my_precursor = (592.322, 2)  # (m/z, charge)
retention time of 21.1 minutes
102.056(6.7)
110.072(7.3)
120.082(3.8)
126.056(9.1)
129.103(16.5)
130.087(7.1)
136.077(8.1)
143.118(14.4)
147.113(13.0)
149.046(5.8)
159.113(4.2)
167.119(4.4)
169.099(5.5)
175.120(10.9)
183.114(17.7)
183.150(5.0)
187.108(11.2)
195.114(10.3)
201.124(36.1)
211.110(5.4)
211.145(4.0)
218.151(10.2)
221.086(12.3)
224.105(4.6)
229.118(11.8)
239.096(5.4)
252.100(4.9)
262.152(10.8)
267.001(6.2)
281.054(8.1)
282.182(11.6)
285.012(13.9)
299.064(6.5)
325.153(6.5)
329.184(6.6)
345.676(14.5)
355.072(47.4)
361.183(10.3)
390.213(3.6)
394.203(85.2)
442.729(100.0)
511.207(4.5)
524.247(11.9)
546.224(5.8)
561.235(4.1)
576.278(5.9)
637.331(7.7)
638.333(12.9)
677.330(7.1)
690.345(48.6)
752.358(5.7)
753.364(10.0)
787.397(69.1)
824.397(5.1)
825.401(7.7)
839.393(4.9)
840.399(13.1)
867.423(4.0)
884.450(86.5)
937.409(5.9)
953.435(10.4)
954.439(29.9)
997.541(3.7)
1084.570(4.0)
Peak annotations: [(102.056, "imm. E"), (159.113, "a2"), (167.119, "internal-PP-CO"), (169.099, "b2-H2O"), (175.120, "y1"), (183.114, "internal-SL-H2O"), (183.150, "internal-LP-CO"), (187.108, "b2"), (195.114, "internal-PP"), (201.124, "internal-SL"), (211.145, "internal-LP"), (262.152, "y2"), (282.182, "b3-H2O"), (345.676, "y6²⁺"), (394.203, "y7²⁺"), (442.729, "y8²⁺"), (690.345, "y6"), (787.397, "y7"), (867.423, "y8-NH3"), (884.450, "y8"), (997.541, "y9"), (1084.570, "y10")]
Best hit: VSLPPPTTESR
Reliability: firm, 99%
Other possibilities: none
Mods: none | Elemental formula: C51H86N14O18 | Bonds covered: 7 of 10 | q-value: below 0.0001 | Protein: Ribosome-recycling factor, mitochondrial (RRF1, P38771) | Neutral mass: 1182.629 Da | Order taken from the database: P6-E9

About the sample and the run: Sample: Saccharomyces cerevisiae. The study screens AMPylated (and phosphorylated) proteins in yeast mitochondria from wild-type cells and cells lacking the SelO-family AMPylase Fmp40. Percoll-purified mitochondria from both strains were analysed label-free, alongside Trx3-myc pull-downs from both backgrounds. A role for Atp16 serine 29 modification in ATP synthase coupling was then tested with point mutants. Experimental condition: material: mitochondria; genotype: wild type; method: Orbitrap Exploris 480, DDA positive mode. Digested with trypsin. Fragmentation by HCD.